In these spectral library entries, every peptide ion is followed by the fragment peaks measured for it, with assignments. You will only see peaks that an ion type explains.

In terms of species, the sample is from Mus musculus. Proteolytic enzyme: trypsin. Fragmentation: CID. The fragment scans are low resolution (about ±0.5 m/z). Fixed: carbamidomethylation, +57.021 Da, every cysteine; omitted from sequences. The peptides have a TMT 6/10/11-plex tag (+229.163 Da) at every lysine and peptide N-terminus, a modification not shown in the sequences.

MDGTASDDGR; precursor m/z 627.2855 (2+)
215.13 3 y2-NH3
232.20 47 y2
347.17 32 y3
361.19 5 b1
462.28 3 y4
476.24 45 b2
477.35 4 b2 isotope
606.36 6 a4
618.39 43 prec-H2O++
705.31 6 b5
778.38 46 y8
893.27 9 y9
907.39 63 b7
1022.44 100 b8
1079.42 7 b9
Reliability: 99%

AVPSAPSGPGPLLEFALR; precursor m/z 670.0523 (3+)
288.13 8 y2
400.32 11 b2
448.59 6 b8++
479.85 12 y8++
506.20 9 y4
516.75 8 b10-H2O++
525.81 17 b10++
556.84 77 y10++
584.16 4 b4
585.39 38 y11++
630.87 4 b12++
635.07 14 y5
636.16 4 y5 isotope
637.24 7 b5-H2O
655.20 100 b5
656.33 22 b5 isotope
663.95 41 prec-H2O+++
677.40 75 y13++
687.18 8 b13++
748.15 6 y6
751.88 8 b14++
839.28 12 b7
860.99 13 b16++
896.24 28 b8
897.39 5 b8 isotope
917.31 6 b17++
958.36 16 y8
1050.44 5 b10
1112.37 34 y10
Reliability: 99%